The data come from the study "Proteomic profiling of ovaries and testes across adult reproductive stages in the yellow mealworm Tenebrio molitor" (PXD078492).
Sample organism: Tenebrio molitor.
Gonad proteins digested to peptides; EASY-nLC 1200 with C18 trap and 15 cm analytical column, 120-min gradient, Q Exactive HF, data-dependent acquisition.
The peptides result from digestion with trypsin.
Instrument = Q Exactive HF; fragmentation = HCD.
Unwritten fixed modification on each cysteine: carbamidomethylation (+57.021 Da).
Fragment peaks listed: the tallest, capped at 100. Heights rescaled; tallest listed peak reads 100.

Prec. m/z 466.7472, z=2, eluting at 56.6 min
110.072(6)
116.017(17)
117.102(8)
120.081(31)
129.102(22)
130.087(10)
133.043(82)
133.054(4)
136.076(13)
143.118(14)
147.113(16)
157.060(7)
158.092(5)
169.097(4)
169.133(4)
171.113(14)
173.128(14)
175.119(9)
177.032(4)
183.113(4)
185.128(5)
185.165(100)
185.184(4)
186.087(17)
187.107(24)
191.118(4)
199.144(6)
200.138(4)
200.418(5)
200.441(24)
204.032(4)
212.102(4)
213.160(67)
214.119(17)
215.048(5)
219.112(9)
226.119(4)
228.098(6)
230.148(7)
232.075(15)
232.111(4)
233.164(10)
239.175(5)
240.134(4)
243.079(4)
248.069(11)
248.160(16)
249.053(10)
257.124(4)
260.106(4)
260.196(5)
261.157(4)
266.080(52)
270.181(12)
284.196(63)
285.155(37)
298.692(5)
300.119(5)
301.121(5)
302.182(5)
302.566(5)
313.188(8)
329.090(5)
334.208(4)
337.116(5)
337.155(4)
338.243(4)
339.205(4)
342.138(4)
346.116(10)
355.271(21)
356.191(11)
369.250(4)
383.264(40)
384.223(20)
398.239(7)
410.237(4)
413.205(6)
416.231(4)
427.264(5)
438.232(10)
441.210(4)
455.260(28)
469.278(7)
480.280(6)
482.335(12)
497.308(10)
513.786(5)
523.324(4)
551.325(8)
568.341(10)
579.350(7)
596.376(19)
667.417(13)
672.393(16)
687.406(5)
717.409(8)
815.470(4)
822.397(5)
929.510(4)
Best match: VLAVVNACS
Conf.: high
Modified residues: only the fixed ones
Molecular formula: C39H69N11O13S
Error: +0.2 ppm
Matched intensity: 47%
Bond coverage: 6 of 8
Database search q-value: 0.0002
From protein: Transferrin-like domain-containing protein (GEV33_008718, A0A8J6LC27)
Annotation: 133.04 -> immonium C(cam), 185.17 -> a2, 213.16 -> b2, 248.07 -> y2-H2O, 266.08 -> y2, 270.18 -> int AVV, 284.20 -> b3, 285.16 -> int VNA, 313.19 -> int VVN, 337.12 -> y3, 346.12 -> int NAC, 355.27 -> a4, 383.26 -> b4, 384.22 -> int AVVN, 482.34 -> b5, 579.35 -> b6-NH3, 596.38 -> b6, 667.42 -> b7